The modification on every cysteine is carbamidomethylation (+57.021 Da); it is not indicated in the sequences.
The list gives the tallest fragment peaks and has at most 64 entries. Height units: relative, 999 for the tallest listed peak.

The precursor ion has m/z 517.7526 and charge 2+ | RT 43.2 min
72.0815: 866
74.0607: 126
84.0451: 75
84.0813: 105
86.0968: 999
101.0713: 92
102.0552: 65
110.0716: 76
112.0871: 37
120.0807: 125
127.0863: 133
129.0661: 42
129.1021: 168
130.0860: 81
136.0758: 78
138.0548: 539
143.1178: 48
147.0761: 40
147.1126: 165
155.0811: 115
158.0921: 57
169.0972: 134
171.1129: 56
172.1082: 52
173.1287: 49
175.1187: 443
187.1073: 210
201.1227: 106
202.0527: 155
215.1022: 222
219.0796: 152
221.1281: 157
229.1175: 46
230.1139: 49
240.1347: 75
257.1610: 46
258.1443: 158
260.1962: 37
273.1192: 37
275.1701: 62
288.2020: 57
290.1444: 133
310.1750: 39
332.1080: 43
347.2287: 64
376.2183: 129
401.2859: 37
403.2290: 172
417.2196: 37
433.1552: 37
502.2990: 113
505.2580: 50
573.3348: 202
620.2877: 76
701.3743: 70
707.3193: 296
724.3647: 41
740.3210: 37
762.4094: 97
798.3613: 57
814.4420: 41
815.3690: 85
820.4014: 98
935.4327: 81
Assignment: VDISDETQK
Reliability: 99%
Modified residues: none; Theoretical neutral mass: 1033.4928 Da; Precursor mass error: -2.0 ppm; Bonds covered: 8 of 8; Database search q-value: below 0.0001
Fragment annotation: 72.0815 immonium V; 74.0607 immonium T; 84.0451 immonium E-H2O; 84.0813 immonium K-NH3; 86.0968 immonium L/I; 101.0713 immonium Q; 102.0552 immonium E; 129.1021 y1-H2O; 130.0860 y1-NH3; 147.1126 y1; 173.1287 int IS-CO; 187.1073 a2; 201.1227 int IS; 215.1022 b2; 229.1175 int DI; 230.1139 int TQ; 257.1610 y2-H2O; 258.1443 y2-NH3; 275.1701 y2; 310.1750 b3-H2O; 332.1080 int SDE; 376.2183 y3; 433.1552 int SDET; 505.2580 y4; 620.2877 y5; 707.3193 y6; 820.4014 y7; 935.4327 y8

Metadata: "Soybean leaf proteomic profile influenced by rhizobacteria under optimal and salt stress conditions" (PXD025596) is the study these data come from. The sample was prepared from Glycine max. Sample details: material: leaf; setting: growth chamber, vermiculite; time: 28 days after planting. Digestion of the proteins employed trypsin. These spectra were measured on Q Exactive HF.